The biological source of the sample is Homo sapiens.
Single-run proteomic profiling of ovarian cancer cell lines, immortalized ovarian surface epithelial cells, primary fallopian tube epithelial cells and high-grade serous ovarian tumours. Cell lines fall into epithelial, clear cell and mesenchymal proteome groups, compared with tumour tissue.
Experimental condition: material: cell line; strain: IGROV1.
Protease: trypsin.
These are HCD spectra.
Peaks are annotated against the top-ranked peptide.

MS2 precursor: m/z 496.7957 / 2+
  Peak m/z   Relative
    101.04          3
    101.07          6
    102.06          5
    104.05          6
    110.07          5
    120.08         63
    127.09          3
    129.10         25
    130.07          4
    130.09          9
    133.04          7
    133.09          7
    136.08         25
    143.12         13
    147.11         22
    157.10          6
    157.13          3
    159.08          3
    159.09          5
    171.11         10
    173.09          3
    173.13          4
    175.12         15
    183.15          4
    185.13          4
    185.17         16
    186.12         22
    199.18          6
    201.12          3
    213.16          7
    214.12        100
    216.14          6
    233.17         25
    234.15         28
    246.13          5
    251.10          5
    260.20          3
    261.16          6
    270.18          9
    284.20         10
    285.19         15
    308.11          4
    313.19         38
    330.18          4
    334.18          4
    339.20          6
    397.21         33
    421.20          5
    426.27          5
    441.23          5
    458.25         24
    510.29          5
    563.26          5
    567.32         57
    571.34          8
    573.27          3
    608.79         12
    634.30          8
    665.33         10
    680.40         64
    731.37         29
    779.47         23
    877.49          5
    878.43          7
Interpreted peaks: y1 +K (147.11) | y2 +S (234.15) | y3 +Y (397.21) | y4 +I (510.29) | y5 +G (567.32) | y6 +L (680.40) | y7 +V (779.47) | b1 +(carb)-G (101.04) | b2 +L (214.12) | b3 +V (313.19) | b4 +L (426.27) | y1-H2O (129.10) | y1-NH3 (130.09) | y2-H2O (216.14) | a2 (186.12) | a3 (285.19) | int. LG-CO (143.12) | int. LG (171.11) | int. LV-CO (185.17) | int. LV (213.16) | int. YS (251.10) | int. VLG (270.18) | int. LGI (284.20) | int. GIY (334.18) | immonium Y (136.08)
Best match: (carb)-GLVLGIYSK
Confidence in the match: near certain, 99%
Modifications: carbamylation on the N-terminus | Calculated monoisotopic mass: 991.5702 Da | Intensity explained: 62% | Bond coverage: 8 of 8 | Species: Homo sapiens | Observed mass: 991.577 Da